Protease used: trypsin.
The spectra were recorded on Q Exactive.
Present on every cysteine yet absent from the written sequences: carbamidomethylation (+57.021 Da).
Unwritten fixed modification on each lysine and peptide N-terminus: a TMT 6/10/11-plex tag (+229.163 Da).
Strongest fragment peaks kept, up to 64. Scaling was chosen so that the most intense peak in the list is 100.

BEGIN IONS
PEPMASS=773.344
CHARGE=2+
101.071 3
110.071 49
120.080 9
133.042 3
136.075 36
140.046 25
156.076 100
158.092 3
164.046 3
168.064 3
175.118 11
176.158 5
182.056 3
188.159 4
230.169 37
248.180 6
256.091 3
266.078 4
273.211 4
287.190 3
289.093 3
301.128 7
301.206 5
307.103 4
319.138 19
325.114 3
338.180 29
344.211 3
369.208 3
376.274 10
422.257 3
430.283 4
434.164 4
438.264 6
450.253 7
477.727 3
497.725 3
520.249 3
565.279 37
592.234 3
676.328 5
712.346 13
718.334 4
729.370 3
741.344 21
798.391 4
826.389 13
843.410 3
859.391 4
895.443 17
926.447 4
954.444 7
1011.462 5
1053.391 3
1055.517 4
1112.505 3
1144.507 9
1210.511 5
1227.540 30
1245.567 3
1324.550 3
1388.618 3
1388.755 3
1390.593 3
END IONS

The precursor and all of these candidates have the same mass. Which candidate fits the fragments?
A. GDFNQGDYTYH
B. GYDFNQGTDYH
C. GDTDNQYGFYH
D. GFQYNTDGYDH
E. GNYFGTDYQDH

Pick B, GYDFNQGTDYH.

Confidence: near certain, 99%
Peak annotations: y1+ = 156.076, y2+ = 319.138, y3+ = 434.164, y5+ = 592.234, b1+ = 287.190, b2+ = 450.253, b3+ = 565.279, b4+ = 712.346, b5+ = 826.389, b6+ = 954.444, b7+ = 1011.462, b8+ = 1112.505, b9+ = 1227.540, b10+ = 1390.593, y2-H2O+ = 301.128, b9-NH3+ = 1210.511, a2+ = 422.257, a5+ = 798.391, a6+ = 926.447, Q immonium = 101.071, H immonium = 110.071, F immonium = 120.080, Y immonium = 136.075, intact tag = 230.169